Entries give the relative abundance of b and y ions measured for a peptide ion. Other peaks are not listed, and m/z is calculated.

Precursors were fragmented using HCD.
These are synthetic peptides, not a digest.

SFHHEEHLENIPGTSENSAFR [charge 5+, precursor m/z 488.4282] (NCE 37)
175.119 -> I=52 [y1]
322.187 -> I=73 [y2]
362.175 -> I=3 [y6++]
372.167 -> I=28 [b3]
382.837 -> I=3 [b9+++]
393.224 -> I=45 [y3]
420.851 -> I=1 [b10+++]
452.688 -> I=67 [b7++]
480.257 -> I=45 [y4]
509.226 -> I=33 [b4]
573.752 -> I=57 [b9++]
594.299 -> I=30 [y5]
630.773 -> I=100 [b10++]
638.268 -> I=13 [b5]
687.315 -> I=16 [b11++]
706.315 -> I=9 [b19+++]
723.342 -> I=7 [y6]
767.311 -> I=22 [b6]
810.374 -> I=13 [y7]
904.370 -> I=24 [b7]
911.422 -> I=4 [y8]
968.443 -> I=18 [y9]
1017.454 -> I=4 [b8]
1146.496 -> I=4 [b9]
1260.539 -> I=6 [b10]
1373.623 -> I=4 [b11]

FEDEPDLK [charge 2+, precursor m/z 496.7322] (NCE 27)
147.113 -> I=7 [y1]
260.197 -> I=30 [y2]
277.118 -> I=40 [b2]
375.224 -> I=2 [y3]
392.145 -> I=10 [b3]
472.277 -> I=33 [y4]
521.188 -> I=7 [b4]
601.319 -> I=14 [y5]
716.346 -> I=100 [y6]
733.268 -> I=3 [b6]
845.389 -> I=37 [y7]

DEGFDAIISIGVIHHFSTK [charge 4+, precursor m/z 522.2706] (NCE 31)
147.113 -> I=10 [y1]
245.077 -> I=20 [b2]
248.160 -> I=7 [y2]
302.098 -> I=13 [b3]
335.193 -> I=13 [y3]
378.693 -> I=8 [y6++]
435.235 -> I=11 [y7++]
449.167 -> I=10 [b4]
482.261 -> I=13 [y4]
484.769 -> I=5 [y8++]
513.280 -> I=69 [y9++]
564.194 -> I=10 [b5]
569.822 -> I=33 [y10++]
613.338 -> I=100 [y11++]
619.320 -> I=24 [y5]
635.231 -> I=40 [b6]
669.880 -> I=48 [y12++]
726.422 -> I=6 [y13++]
748.315 -> I=19 [b7]
756.379 -> I=29 [y6]
761.941 -> I=4 [y14++]
819.454 -> I=3 [y15++]
869.463 -> I=24 [y7]
968.531 -> I=3 [y8]
1025.553 -> I=27 [y9]
1138.637 -> I=4 [y10]
1225.669 -> I=4 [y11]

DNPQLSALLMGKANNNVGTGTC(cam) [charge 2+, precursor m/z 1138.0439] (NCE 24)
179.048 -> I=21 [y1]
280.096 -> I=16 [y2]
438.165 -> I=21 [y4]
455.188 -> I=26 [b4]
495.187 -> I=100 [y5]
568.273 -> I=26 [b5]
594.255 -> I=26 [y6]
655.305 -> I=16 [b6]
839.426 -> I=26 [b8]
952.510 -> I=58 [b9]
1023.509 -> I=68 [y20++]
1049.023 -> I=21 [b21++]
1083.550 -> I=42 [b10]
1192.537 -> I=63 [y12]
1323.578 -> I=42 [y13]
1436.662 -> I=26 [y14]
1549.746 -> I=21 [y15]
1780.901 -> I=32 [b17]

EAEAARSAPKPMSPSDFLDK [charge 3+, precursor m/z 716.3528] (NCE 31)
147.113 -> I=25 [y1]
201.087 -> I=20 [b2]
262.140 -> I=35 [y2]
330.130 -> I=7 [b3]
375.224 -> I=10 [y3]
393.691 -> I=4 [b8++]
401.167 -> I=2 [b4]
411.206 -> I=4 [y7++]
442.217 -> I=2 [b9++]
454.722 -> I=2 [y8++]
506.265 -> I=9 [b10++]
522.292 -> I=26 [y4]
554.791 -> I=18 [b11++]
568.768 -> I=72 [y10++]
620.311 -> I=5 [b12++]
628.305 -> I=6 [b6]
637.319 -> I=3 [y5]
663.827 -> I=4 [b13++]
681.342 -> I=4 [y12++]
715.337 -> I=7 [b7]
716.861 -> I=23 [y13++]
724.351 -> I=5 [y6]
755.870 -> I=2 [b15++]
760.377 -> I=3 [y14++]
786.374 -> I=60 [b8]
813.383 -> I=22 [b16++]
821.404 -> I=57 [y7]
838.427 -> I=3 [y15++]
873.946 -> I=6 [y16++]
886.917 -> I=8 [b17++]
908.436 -> I=68 [y8]
909.464 -> I=32 [y17++]
943.459 -> I=6 [b18++]
973.986 -> I=9 [y18++]
1000.973 -> I=17 [b19++]
1011.522 -> I=100 [b10]
1039.476 -> I=31 [y9]
1136.529 -> I=60 [y10]
1239.615 -> I=4 [b12]
1264.624 -> I=4 [y11]

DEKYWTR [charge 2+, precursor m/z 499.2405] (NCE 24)
175.119 -> I=8 [y1]
245.077 -> I=14 [b2]
276.167 -> I=11 [y2]
373.172 -> I=9 [b3]
377.206 -> I=80 [y5++]
441.727 -> I=100 [y6++]
462.246 -> I=47 [y3]
536.235 -> I=16 [b4]
625.309 -> I=100 [y4]
722.314 -> I=2 [b5]
753.404 -> I=24 [y5]
823.362 -> I=2 [b6]